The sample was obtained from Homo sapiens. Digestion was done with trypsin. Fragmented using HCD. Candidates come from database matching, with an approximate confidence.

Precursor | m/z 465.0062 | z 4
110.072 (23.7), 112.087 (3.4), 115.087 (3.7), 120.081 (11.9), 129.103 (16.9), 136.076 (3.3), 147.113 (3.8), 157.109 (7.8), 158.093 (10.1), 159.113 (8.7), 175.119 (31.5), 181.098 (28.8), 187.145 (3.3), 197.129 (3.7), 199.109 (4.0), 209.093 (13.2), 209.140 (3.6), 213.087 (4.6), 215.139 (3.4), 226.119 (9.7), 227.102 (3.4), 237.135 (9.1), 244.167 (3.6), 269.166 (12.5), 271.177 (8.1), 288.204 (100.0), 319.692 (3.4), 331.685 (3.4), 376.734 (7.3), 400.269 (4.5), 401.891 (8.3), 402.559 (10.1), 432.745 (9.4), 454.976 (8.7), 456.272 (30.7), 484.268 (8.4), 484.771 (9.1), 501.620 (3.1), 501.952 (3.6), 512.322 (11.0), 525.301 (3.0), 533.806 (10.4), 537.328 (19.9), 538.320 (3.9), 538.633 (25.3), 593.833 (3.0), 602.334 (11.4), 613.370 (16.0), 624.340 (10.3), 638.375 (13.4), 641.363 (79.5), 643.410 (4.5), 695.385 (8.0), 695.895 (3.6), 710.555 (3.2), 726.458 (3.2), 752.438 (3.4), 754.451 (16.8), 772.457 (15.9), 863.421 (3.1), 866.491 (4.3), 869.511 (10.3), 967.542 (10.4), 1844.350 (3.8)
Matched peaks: 147.113 = y1 | 244.167 = y2 | 400.269 = y3 | 537.328 = y4 | 269.166 = y4²⁺ | 638.375 = y5 | 319.692 = y5²⁺ | 866.491 = y7 | 967.542 = y8 | 484.268 = y8²⁺ | 533.806 = y9²⁺ | 602.334 = y10²⁺ | 401.891 = y10³⁺ | 695.385 = y12²⁺ | 501.620 = y13³⁺ | 432.745 = y15⁴⁺ | 227.102 = b2 | 129.103 = y1-H2O | 209.093 = b2-H2O | 199.109 = a2 | 525.301 = internal PQLSV | 110.072 = imm H | 112.087 = imm R-NH3 | 484.771 = y8²⁺ iso1 | 501.952 = y13³⁺ iso1
First choice: (+42.01)-SPQLSVHVTDLTHRPK
Probability correct: 99%
PTMs: acetylation on the N-terminus
Chemical formula: C81H133N25O25
Theoretical neutral mass: 1855.9904 Da
Error: +2.8 ppm
Cleavages seen: 13 of 15